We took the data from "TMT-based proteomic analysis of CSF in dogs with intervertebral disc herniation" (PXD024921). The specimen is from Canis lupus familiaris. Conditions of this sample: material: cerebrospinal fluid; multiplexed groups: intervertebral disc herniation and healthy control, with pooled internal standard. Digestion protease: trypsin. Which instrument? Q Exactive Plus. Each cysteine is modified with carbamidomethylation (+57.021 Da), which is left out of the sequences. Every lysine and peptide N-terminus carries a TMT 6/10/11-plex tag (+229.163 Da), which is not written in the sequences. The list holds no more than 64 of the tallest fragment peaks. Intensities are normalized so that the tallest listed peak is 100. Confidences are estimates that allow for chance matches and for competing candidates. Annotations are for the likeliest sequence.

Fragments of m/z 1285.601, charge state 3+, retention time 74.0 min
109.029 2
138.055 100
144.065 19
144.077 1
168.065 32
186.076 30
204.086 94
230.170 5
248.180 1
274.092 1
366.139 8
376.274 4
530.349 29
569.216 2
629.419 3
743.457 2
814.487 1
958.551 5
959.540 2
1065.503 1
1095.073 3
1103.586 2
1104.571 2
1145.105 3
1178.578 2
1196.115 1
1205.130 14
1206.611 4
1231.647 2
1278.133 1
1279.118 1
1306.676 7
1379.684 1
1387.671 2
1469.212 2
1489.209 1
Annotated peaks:
  376.274 y1+ +K
  530.349 y3+ +PG
  629.419 y4+ +V
  743.457 y5+ +N
  814.487 y6+ +A
  958.551 y8+ +GS
  1231.647 y10+ +CI
  138.055 oxonium HexNAc fragment
  144.065 oxonium HexNAc fragment
  168.065 oxonium HexNAc-2H2O
  186.076 oxonium HexNAc-H2O
  204.086 oxonium HexNAc
  366.139 oxonium HexHexNAc
  1103.586 Y0++
  1205.130 Y1++
  1306.676 Y2++
  1379.684 Y2+Fuc++
  1387.671 Y3++
  230.170 tag ion
Possible peptides: {"NSSLCALCIGSANVPGK plus an N-glycan near 1648 Da; its composition is open, taking the precursor as the M+1 isotope peak": 0.90}
Precursor neutral mass: 3853.781 Da